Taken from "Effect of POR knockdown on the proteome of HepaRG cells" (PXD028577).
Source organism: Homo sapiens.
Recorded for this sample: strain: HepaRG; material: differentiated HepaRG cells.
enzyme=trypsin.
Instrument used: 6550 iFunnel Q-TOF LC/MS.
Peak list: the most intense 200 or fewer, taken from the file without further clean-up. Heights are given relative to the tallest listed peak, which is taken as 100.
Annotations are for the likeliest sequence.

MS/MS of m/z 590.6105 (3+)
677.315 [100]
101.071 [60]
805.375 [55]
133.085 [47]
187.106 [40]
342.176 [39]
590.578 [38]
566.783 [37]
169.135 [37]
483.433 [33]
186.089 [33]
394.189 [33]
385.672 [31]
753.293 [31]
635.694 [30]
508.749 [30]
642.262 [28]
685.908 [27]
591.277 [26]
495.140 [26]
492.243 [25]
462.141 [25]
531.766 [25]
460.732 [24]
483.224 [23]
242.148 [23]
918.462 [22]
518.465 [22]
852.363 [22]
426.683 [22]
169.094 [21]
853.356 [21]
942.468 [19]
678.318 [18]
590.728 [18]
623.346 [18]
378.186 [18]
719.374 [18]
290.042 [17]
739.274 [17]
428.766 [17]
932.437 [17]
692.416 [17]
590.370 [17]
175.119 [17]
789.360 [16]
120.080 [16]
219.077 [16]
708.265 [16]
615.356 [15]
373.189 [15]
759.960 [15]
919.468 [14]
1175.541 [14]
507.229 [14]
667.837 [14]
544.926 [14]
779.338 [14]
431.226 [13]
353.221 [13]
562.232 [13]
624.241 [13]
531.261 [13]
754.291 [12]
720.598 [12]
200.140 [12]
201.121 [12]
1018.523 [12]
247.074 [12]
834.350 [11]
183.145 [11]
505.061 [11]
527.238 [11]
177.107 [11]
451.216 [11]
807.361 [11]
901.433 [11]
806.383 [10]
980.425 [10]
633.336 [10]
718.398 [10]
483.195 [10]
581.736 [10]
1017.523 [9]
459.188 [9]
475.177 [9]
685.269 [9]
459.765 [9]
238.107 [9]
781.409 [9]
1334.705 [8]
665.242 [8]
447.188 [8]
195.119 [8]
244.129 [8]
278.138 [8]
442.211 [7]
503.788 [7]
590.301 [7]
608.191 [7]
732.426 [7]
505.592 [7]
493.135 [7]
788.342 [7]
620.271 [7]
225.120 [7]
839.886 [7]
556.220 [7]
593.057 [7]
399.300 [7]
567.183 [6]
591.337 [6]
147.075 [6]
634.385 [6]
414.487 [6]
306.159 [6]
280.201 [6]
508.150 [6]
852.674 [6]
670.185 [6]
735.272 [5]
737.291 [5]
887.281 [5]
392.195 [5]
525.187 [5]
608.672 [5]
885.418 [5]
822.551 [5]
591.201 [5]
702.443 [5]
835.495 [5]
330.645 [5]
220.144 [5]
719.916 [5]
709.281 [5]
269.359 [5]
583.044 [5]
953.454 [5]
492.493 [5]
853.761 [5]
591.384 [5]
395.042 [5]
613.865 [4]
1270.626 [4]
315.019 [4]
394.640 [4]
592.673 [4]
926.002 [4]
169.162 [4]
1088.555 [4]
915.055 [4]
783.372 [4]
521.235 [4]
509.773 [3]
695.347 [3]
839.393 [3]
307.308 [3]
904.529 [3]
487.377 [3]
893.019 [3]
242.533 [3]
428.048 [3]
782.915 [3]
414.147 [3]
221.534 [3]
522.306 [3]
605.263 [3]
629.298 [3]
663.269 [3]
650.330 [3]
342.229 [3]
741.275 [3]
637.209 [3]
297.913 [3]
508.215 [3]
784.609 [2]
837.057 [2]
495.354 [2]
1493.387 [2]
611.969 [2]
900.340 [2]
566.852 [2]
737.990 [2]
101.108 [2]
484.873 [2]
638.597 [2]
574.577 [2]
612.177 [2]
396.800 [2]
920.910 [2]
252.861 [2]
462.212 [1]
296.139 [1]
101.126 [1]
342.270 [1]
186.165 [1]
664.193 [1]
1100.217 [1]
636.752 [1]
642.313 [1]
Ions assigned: Imm-Q = 101.07; Imm-F = 120.08; y1 = 175.12; a2 = 201.12; y3-NH3++ = 238.11; y2 = 306.16; y5-NH3++ = 330.65; int MFV = 378.19; a4 = 447.19; y7-NH3++ = 451.22; b4 = 475.18; y3 = 492.24; int DMMF = 525.19; y5 = 677.32; y5 isotope = 678.32; b6-H2O = 735.27; b6 = 753.29; b6 isotope = 754.29; y6-NH3 = 788.34; y6 = 805.38; y6 isotope = 806.38; b7-H2O = 834.35; b7 = 852.36; y7-NH3 = 901.43; y7 = 918.46; y7 isotope = 919.47; y8 = 1017.52
Best match: IDDMMFVLQGQWMR
Confidence: firm, 99%
Modified residues: none; Chemical formula: C78H120N20O21S3; Matched intensity: 23%; Cleavages seen: 8 of 13; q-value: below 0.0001; Species: Homo sapiens; Observed mass: 1768.810 Da; Order taken from the database: I1-M4, M5-F6, G10-Q11